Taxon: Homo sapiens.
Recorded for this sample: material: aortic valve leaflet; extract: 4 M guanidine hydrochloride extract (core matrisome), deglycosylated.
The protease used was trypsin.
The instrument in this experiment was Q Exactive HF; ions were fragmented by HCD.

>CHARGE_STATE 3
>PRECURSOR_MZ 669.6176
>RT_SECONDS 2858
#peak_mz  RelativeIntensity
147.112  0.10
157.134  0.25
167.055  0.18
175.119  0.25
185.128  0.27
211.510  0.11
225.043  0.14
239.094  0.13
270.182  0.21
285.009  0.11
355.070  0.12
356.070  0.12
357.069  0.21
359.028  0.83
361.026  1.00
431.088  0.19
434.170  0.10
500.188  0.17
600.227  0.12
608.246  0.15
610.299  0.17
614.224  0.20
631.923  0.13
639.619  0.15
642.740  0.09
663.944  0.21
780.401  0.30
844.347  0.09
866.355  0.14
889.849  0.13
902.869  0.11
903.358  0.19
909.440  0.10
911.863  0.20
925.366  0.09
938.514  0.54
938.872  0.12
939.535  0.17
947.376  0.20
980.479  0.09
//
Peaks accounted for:
157.134,a2
175.119,y1
185.128,b2
608.246,y16+++
610.299,y5
631.923,y17+++
663.944,p-NH3+++
780.401,y7
909.440,y8
911.863,y16++
938.872,y17-NH3++
947.376,y17++
980.479,y9
Best candidate: LAAC[Carbamidomethyl]LEGNC[Carbamidomethyl]AEGLGTNYR with a calcium ion in place of two protons (+37.947 Da); the site is not settled, probability 40%